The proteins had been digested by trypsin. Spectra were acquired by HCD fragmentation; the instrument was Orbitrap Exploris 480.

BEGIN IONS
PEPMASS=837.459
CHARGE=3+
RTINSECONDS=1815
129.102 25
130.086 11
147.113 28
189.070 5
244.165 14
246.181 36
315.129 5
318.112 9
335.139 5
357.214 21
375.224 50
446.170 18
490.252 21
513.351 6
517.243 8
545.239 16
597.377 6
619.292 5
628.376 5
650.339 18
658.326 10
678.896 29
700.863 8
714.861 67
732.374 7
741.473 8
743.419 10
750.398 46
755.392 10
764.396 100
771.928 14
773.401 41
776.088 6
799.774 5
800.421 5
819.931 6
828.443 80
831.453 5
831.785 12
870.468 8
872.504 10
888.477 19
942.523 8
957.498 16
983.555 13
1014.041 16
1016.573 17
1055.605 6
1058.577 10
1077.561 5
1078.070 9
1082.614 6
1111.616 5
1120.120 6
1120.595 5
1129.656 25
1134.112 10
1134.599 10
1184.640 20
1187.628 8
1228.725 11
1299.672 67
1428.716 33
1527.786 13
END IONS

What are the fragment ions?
{"147.113": "y1", "244.165": "y2", "513.351": "y4", "628.376": "y5", "872.504": "y7", "1058.577": "y8", "1187.628": "y9", "800.421": "y13²⁺", "957.498": "y16²⁺", "1014.041": "y17²⁺", "776.088": "y20³⁺", "597.377": "b6", "819.931": "b15²⁺", "1077.561": "b19²⁺", "1134.112": "b20²⁺", "129.102": "y1-H2O", "130.086": "y1-NH3", "831.453": "prec-H2O³⁺", "831.785": "prec-NH3³⁺", "1078.070": "b19²⁺ 13C"}

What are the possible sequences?
  LAGNKIGKEGNLQEWMIDRIPK 99%